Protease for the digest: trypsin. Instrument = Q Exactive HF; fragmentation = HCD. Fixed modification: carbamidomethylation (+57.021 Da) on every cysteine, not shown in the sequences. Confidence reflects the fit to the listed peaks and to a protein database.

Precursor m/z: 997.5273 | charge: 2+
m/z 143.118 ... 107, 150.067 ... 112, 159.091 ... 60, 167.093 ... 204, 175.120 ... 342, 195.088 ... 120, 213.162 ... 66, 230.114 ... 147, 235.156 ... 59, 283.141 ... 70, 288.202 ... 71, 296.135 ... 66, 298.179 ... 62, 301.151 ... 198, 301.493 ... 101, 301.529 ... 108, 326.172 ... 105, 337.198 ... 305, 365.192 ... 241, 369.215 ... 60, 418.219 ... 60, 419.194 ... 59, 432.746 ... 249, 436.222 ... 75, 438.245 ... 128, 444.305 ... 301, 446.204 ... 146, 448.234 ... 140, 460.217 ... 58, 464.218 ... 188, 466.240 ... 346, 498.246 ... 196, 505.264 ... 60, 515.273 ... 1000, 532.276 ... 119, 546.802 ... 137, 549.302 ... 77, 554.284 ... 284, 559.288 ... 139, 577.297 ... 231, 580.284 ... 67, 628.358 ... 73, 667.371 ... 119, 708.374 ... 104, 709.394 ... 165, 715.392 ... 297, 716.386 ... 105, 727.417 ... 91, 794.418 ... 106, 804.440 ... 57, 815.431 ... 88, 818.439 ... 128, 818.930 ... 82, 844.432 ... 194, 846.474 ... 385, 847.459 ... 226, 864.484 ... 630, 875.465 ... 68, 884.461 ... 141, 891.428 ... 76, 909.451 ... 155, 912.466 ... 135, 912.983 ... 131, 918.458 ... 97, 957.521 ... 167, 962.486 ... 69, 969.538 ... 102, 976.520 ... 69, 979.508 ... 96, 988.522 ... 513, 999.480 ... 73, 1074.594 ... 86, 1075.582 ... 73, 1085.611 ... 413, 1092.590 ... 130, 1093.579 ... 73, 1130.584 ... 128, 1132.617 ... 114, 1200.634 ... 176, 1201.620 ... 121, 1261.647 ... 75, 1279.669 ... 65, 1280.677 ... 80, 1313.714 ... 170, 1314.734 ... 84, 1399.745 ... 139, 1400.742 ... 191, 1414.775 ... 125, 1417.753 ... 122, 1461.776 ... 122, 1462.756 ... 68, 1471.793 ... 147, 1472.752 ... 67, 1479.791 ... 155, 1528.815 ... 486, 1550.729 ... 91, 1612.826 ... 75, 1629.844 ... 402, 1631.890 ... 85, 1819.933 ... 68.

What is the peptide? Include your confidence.
GLGHTGGTLDKLESIPGWR - 99%

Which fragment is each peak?
143.118  a2
159.091  immonium W
167.093  internal GH-CO
175.120  y1
195.088  internal GH
296.135  internal GHT
298.179  internal SIP
337.198  a4
365.192  b4
418.219  y3
438.245  a5
448.234  b5-H2O
466.240  b5
498.246  y4-NH3
515.273  y4
580.284  b7
628.358  y5
715.392  y6
794.418  b9
815.431  y15 2+
844.432  y7
875.465  y16-NH3 2+
891.428  b10-H2O
909.451  b10
912.466  y17 2+
957.521  y8
988.522  precursor-H2O 2+
1085.611  y9
1132.617  b12-H2O
1200.634  y10
1261.647  b13-H2O
1279.669  b13
1280.677  b13 isotope
1313.714  y11
1414.775  y12
1461.776  b15-H2O
1462.756  b15-NH3
1471.793  y13
1479.791  b15
1528.815  y14
1612.826  y15-NH3
1629.844  y15
1819.933  b18

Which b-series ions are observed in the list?
b4, b5, b7, b9, b10, b13, b15 and b18.